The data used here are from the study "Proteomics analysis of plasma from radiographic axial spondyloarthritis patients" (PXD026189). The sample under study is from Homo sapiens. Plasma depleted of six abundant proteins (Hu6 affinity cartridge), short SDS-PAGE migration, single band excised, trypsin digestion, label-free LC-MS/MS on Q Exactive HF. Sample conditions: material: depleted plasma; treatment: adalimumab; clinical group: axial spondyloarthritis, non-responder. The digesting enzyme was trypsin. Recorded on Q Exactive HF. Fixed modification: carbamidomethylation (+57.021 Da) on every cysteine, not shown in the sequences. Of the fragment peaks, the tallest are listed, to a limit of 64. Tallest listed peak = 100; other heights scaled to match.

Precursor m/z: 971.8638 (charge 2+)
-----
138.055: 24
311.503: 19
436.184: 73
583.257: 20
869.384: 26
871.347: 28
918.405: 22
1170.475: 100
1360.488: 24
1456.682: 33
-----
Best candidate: SDASDCHGEDSQAFCEK (confidence 0.90)
Elemental formula: C75H111N23O34S2
Monoisotopic mass: 1941.7105 Da
Precursor error: +1.3 ppm
Matched intensity: 66%
Cleavages seen: 4 of 16
Protein: Alpha-2-macroglobulin (A2M, P01023)
Peak labels: {"436.184": "y3", "583.257": "y4", "869.384": "y7", "1170.475": "y10", "1360.488": "b13"}